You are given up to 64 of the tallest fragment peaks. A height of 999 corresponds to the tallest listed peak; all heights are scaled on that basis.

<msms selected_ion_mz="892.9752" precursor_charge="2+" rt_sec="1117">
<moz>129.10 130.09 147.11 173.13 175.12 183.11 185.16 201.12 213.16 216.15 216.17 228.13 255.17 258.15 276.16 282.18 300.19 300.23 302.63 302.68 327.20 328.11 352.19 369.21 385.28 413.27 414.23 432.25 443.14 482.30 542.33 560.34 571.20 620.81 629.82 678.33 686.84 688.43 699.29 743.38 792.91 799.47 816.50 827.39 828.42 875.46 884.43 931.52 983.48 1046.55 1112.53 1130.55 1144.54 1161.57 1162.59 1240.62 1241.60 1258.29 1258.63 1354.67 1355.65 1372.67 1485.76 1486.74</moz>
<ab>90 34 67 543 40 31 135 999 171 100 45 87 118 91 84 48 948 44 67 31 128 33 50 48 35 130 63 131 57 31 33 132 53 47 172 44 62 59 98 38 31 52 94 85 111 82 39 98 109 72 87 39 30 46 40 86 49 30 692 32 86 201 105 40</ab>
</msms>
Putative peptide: SIVLNPDDDQKKGVEK (prob. 99%)
Monoisotopic mass: 1783.9316 Da | Error: +2.4 ppm
Identified fragments: b2 at 201.12; b3 at 300.19; y11 at 1258.63; a2 at 173.13; y12 at 1372.67; y11^2 at 629.82; int(IV) at 213.16; int(IV-CO) at 185.16; y5 at 560.34; y4 at 432.25; b4 at 413.27; int(VLN) at 327.20; y13 at 1485.76; int(PDDDQK) at 699.29; y8 at 931.52; y7 at 816.50; y2-H2O at 258.15; y1-H2O at 129.10; int(LN) at 228.13; y12-NH3 at 1355.65; y11-H2O at 1240.62; y2 at 276.16; y9 at 1046.55; y1 at 147.11; y4-H2O at 414.23; y12^2 at 686.84; y6 at 688.43; int(PDDD) at 443.14; int(PDDDQ) at 571.20; y7-NH3 at 799.47; y11-NH3 at 1241.60; b3-H2O at 282.18; y11-H2O^2 at 620.81; y10 at 1161.57; y12-NH3^2 at 678.33; y13^2 at 743.38; a4 at 385.28; y1-NH3 at 130.09; y5-H2O at 542.33; int(PDD) at 328.11; y12-H2O at 1354.67; y14^2 at 792.91; b2-H2O at 183.11; y10-NH3 at 1144.54

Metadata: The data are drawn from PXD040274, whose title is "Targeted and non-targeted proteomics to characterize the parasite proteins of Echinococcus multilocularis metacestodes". In terms of species, the sample is from Echinococcus multilocularis. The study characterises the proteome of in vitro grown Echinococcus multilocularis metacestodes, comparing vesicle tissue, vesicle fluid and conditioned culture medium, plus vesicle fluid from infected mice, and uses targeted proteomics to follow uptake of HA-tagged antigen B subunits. Sample conditions: material: metacestode vesicle tissue; method: nanoLC C18, Q Exactive, data-dependent label-free. The peptides result from digestion with trypsin. The peptide ions were fragmented by HCD.